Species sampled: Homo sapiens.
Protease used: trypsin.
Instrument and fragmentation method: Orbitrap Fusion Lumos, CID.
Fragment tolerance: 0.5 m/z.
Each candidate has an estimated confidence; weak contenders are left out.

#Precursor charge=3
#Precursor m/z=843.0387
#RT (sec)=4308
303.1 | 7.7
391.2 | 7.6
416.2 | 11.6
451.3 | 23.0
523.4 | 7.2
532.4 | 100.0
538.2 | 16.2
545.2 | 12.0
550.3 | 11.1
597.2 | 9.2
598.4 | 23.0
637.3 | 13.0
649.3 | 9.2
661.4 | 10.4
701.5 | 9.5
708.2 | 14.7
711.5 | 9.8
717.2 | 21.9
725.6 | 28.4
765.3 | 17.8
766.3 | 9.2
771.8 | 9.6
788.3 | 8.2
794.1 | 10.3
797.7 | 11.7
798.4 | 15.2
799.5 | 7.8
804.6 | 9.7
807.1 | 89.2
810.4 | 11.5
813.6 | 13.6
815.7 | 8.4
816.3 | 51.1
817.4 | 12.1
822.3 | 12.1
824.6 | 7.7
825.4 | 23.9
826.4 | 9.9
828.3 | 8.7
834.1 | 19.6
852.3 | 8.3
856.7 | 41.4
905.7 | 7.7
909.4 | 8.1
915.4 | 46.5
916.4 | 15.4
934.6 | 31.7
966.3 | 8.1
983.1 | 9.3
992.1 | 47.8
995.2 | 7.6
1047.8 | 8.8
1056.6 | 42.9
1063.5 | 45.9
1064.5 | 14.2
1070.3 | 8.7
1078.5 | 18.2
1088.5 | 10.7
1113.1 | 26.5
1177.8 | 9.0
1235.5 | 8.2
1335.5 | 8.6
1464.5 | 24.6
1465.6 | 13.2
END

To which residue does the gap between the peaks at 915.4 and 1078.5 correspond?
Gap of 163.1 observed, consistent with residue mass 163.1 for tyrosine (Y).

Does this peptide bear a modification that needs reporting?
Yes. Modification list: acetylation on the N-terminus and oxidation on M20.

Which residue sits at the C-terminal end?
Arginine (R).

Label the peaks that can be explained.
303.1 (b2); 391.2 (y3); 416.2 (b3); 523.4 (y11-H2O++); 532.4 (y11++); 538.2 (y4); 545.2 (b4); 597.2 (y12++); 637.3 (y5); 661.4 (y13++); 708.2 (y6); 717.2 (b6); 725.6 (y14++); 765.3 (y7); 766.3 (y7 M+1); 788.3 (a7); 807.1 (y15++); 816.3 (b7); 817.4 (b7 M+1); 852.3 (y8); 856.7 (y16++); 905.7 (y17++); 909.4 (y9); 915.4 (b8); 916.4 (b8 M+1); 934.6 (y18++); 966.3 (y10); 983.1 (y19-H2O++); 992.1 (y19++); 995.2 (b19++); 1056.6 (y20++); 1063.5 (y11); 1064.5 (y11 M+1); 1078.5 (b9); 1113.1 (y21++); 1177.8 (y22++); 1335.5 (b11); 1464.5 (b12); 1465.6 (b12 M+1)

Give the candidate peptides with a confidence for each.
[Acetyl]-MELEDGVVYQEEPGGSGAVM[Oxidation]SER [99%]

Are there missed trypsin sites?
No missed sites.

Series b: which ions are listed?
b2, b3, b4, b6, b7, b8, b9, b11, b12 and b19.

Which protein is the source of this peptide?
C-Jun-amino-terminal kinase-interacting protein 4 (SPAG9, O60271), residues 1 to 23.